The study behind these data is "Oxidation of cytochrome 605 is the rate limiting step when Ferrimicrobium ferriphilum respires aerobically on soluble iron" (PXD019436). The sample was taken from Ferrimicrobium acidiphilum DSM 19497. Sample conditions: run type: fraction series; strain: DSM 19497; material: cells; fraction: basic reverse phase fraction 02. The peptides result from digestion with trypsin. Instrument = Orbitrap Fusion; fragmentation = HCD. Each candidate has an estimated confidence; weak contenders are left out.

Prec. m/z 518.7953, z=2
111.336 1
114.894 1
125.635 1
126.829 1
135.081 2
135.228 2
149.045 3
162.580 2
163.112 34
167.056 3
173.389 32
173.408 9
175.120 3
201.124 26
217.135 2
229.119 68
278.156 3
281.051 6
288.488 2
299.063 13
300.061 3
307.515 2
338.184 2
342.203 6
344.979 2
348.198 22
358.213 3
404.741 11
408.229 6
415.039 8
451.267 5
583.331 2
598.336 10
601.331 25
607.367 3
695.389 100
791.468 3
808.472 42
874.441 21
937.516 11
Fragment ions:
* 175.12 = y1 +R
* 338.18 = y2 +Y
* 451.27 = y3 +L
* 598.34 = y4 +F
* 695.39 = y5 +P
* 348.20 = y5++
* 808.47 = y6 +L
* 404.74 = y6++
* 937.52 = y7 +E
* 229.12 = b2 +VE
* 342.20 = b3 +L
* 201.12 = a2
* 358.21 = LPF internal
Call: VELPFLYR (very high)
Mods: none; Error: +0.7 ppm; Organism: Ferrimicrobium acidiphilum; Neutral mass: 1035.576 Da; Specificity: one end was not made by the enzyme; Order taken from the database: none